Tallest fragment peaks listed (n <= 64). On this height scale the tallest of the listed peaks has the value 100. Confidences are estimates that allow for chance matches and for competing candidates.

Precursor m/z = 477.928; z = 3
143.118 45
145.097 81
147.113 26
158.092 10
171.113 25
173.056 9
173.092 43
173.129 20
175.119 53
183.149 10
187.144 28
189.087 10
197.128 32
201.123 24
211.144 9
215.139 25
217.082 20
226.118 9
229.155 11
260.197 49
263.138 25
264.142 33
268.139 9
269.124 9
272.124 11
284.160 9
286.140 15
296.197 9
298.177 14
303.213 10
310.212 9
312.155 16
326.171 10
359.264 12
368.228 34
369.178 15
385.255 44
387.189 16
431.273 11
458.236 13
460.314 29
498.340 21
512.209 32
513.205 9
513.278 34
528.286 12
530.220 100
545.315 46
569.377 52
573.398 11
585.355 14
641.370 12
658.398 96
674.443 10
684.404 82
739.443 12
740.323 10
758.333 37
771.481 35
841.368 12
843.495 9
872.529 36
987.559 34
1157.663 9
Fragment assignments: 147.113 is y1 +K, 260.197 is y2 +L, 359.264 is y3 +V, 460.314 is y4 +T, 573.398 is y5 +L, 674.443 is y6 +T, 530.220 is b4, 758.333 is b6 +LD, 268.139 is b2-H2O, 269.124 is b2-NH3, 512.209 is b4-H2O, 740.323 is b6-H2O, 841.368 is b7-H2O
Shortlist:
  EREDLDTLTVLK	0.99
Explained intensity: 21% | Bond coverage: 7 of 11 | Species: Madurella mycetomatis | Residues whose order the peaks leave open: E1-D4, L5-D6

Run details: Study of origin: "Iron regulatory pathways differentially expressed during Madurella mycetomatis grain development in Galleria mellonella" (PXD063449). Derived from Madurella mycetomatis. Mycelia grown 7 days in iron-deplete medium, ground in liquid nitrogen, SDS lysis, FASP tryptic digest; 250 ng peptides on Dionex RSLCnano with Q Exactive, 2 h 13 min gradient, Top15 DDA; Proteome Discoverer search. Sample details: strain: MM55; material: mycelia; treatment: iron limitation; time: 7 days; medium: iron-deplete yeast nitrogen base with glucose and glutamine, pH 6.5; extract: SDS lysate, FASP tryptic digest. Enzyme: trypsin. Tandem mass spectra were obtained on Q Exactive by means of HCD fragmentation.